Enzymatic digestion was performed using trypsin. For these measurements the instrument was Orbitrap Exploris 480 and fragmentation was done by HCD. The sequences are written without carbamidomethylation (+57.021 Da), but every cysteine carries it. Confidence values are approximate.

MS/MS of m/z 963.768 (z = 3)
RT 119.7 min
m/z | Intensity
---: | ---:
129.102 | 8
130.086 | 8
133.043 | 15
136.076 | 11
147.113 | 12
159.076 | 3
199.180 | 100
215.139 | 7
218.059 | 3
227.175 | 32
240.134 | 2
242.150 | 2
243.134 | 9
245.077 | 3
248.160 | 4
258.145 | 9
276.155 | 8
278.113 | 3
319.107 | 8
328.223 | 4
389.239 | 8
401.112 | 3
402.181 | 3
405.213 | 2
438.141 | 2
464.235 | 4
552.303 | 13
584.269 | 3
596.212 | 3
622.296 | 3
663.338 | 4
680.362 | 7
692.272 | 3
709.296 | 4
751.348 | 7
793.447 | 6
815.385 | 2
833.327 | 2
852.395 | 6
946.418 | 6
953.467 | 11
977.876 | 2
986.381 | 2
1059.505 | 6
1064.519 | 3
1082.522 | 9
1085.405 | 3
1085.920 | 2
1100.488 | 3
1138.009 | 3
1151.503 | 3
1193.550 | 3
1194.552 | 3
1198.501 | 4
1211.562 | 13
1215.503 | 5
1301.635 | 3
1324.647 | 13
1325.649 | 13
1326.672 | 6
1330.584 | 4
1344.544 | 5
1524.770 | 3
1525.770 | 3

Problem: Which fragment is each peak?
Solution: 129.10 -> y1-H2O; 130.09 -> y1-NH3; 147.11 -> y1; 159.08 -> int TG; 199.18 -> a2; 215.14 -> int LE-CO; 227.18 -> b2; 243.13 -> int LE; 245.08 -> int DE; 248.16 -> y2; 464.24 -> y4; 751.35 -> y7; 815.39 -> b7; 852.40 -> y8; 946.42 -> b8; 1059.51 -> b9; 1100.49 -> y10; 1151.50 -> y11-CH4SO; 1215.50 -> y11; 1301.64 -> b11; 1344.54 -> y12

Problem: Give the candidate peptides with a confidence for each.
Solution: LIDETQDMLLEMLEDM(ox)TTGTESETK [99%]

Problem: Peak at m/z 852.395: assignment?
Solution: The peak at m/z 852.395 comes from y8, that is, the last 8 residues (TGTESETK), charge 1+.

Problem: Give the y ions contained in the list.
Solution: y1, y2, y4, y7, y8, y10, y11 and y12.